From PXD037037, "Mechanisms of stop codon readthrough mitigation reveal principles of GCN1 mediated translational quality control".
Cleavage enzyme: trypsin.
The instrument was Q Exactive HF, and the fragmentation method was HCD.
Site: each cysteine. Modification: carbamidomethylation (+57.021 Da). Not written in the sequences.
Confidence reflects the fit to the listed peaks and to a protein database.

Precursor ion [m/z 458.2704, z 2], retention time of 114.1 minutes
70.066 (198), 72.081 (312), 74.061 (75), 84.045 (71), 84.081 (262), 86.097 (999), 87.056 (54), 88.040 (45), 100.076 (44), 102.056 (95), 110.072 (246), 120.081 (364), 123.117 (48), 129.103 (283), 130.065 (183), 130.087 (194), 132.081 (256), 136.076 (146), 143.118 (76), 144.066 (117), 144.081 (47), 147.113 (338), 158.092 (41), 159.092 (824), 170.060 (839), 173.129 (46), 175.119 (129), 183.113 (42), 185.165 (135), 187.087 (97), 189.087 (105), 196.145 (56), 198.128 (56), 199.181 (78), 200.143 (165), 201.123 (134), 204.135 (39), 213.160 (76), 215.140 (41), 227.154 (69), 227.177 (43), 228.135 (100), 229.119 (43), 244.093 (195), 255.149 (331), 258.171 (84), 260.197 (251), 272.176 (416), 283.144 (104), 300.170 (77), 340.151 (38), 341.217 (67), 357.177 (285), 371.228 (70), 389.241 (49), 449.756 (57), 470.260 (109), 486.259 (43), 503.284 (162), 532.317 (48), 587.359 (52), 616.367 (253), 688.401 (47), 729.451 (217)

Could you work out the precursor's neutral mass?
Take the m/z, subtract 1.00728, multiply what remains by 2, and you get 914.526 Da.

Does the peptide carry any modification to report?
Nope.

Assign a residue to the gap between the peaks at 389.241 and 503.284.
Gap 114.043: asparagine (N), residue mass 114.043.

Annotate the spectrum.
y(1) +K 147.113, y(2) +L 260.197, y(3) +E 389.241, y(4) +N 503.284, y(5) +I 616.367, y(6) +L 729.451, b(2) +WL 300.170, y(1)-H2O 129.103, y(1)-NH3 130.087, y(3)-H2O 371.228, y(4)-NH3 486.259, a(2) 272.176, precursor-NH3^2+ 449.756, LIN internal 341.217, INE internal 357.177, LINE internal 470.260, Imm-E-H2O 84.045, Imm-K-NH3 84.081, Imm-L/I 86.097, Imm-N 87.056, Imm-E 102.056, Imm-W 159.092

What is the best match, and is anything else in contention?
WLINELK - 99%

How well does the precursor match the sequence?
Since the calculated m/z is 458.2686, the error works out to +4.0 ppm.

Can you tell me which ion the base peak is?
m/z 86.097 is due to Imm-L/I, that is, the immonium ion of leucine or isoleucine.

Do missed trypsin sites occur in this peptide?
No missed cleavages.

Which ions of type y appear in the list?
y1, y2, y3, y4, y5 and y6.